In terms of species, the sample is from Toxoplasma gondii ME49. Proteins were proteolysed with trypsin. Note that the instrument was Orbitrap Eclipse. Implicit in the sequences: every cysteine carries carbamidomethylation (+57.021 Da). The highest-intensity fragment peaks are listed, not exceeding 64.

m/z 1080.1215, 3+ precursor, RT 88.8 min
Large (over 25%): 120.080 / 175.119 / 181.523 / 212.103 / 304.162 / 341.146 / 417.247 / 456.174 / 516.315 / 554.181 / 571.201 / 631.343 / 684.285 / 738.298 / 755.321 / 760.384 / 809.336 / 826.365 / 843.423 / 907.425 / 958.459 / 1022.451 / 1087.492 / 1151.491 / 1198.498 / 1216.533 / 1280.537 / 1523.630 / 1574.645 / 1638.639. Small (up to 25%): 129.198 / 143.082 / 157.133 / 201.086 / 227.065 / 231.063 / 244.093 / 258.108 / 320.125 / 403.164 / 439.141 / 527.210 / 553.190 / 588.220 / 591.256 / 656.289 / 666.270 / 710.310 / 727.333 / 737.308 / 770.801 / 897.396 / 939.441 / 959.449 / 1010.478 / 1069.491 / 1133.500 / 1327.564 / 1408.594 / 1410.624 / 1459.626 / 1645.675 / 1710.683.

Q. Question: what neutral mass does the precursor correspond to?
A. M = (m/z − 1.00728) × 3 = 3237.343 Da.

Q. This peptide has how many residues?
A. Residue count: 29.

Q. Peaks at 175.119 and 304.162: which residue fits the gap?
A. The peaks are 129.043 apart, matching glutamate (E) with residue mass 129.043.

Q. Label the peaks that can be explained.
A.
120.080  Imm-F
143.082  internal AA
157.133  a2+
175.119  y1+
201.086  internal AE
212.103  internal PN
231.063  internal DD
244.093  internal NE
258.108  internal QE
304.162  y2+
320.125  internal DGF
341.146  internal PNE
417.247  y3+
456.174  internal PNED
516.315  y4+
571.201  internal PNEDD
631.343  y5+
684.285  internal PNEDDL
737.308  b7-H2O+
738.298  b7-NH3+
755.321  b7+
760.384  y6+
843.423  y7-CH4SO+
907.425  y7+
939.441  b9+
1010.478  b10+
1022.451  y8+
1087.492  y9-CH4SO+
1151.491  y9+
1216.533  y10-CH4SO+
1280.537  y10+
1408.594  y11+
1459.626  y12-CH4SO+
1523.630  y12+
1574.645  y13-CH4SO+
1638.639  y13+

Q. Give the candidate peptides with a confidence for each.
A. ALPNEDDLAAAEDGFADDQEEDM(+15.99)EDVLER, almost certain

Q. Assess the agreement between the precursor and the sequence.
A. With a calculated m/z of 1080.1211, the error comes to +0.3 ppm.

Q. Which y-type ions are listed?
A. y1, y2, y3, y4, y5, y6, y7, y8, y9, y10, y11, y12 and y13.

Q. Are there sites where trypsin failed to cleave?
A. It has none.

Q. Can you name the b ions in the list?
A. b7, b9 and b10.